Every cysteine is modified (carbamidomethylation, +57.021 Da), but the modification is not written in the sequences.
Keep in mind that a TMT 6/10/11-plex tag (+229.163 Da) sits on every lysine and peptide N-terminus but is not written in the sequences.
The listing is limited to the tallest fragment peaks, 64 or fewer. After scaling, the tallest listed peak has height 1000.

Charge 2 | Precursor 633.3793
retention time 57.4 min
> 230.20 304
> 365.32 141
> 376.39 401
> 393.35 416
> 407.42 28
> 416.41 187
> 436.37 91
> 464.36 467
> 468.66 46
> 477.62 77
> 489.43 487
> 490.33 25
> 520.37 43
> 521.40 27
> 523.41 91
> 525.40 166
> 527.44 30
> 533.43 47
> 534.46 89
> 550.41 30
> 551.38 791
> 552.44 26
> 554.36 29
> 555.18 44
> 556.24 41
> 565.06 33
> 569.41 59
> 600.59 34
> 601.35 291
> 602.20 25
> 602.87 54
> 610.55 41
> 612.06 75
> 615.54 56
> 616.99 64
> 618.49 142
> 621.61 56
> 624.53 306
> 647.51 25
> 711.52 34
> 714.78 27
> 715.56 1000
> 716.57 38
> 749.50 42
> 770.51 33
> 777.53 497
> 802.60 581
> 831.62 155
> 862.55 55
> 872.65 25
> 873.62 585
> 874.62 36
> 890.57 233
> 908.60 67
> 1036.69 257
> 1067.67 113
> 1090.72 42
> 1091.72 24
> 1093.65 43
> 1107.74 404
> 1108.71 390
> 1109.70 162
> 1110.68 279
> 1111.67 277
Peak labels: 376.39 (y(1)), 489.43 (y(2)), 618.49 (y(3)), 715.56 (y(4)), 802.60 (y(5)), 873.62 (y(6)), 393.35 (b(1)), 464.36 (b(2)), 551.38 (b(3)), 777.53 (b(5)), 890.57 (b(6)), 533.43 (b(3)-18), 872.65 (b(6)-18), 365.32 (a(1)), 436.37 (a(2)), 523.41 (a(3)), 749.50 (a(5)), 862.55 (a(6)), 624.53 (precursor-18^2), 490.33 (y(2) iso1), 552.44 (b(3) iso1), 716.57 (y(4) iso1), 874.62 (y(6) iso1)
Peptide call: YASPEIK
Certainty: 99%
Modified residues: only the fixed ones; Chemical formula: C53[13C]8H98N10[15N]2O16; Monoisotopic mass: 1264.7433 Da; Precursor mass error: +0.6 ppm; Share of listed intensity explained: 60%; Backbone bonds with an ion: 6 of 6; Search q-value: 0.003; Source protein: Spectrin alpha chain, non-erythrocytic 1 (SPTAN1, Q13813); Organism: Homo sapiens; Stretches of unproven order: none

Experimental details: The sample was prepared from Homo sapiens. Sample conditions: run type: fraction series; strain: Jurkat; material: cells; health: T-cell acute lymphoblastic leukemia cell line; time: 4 hours; tmt channels: vehicle (DMSO) x3, ALV1 1 µM, ALV2 1 µM; fraction: 20. The protease here was trypsin. These are CID spectra acquired on Orbitrap Fusion Lumos. The fragment scans are low resolution (about ±0.5 m/z).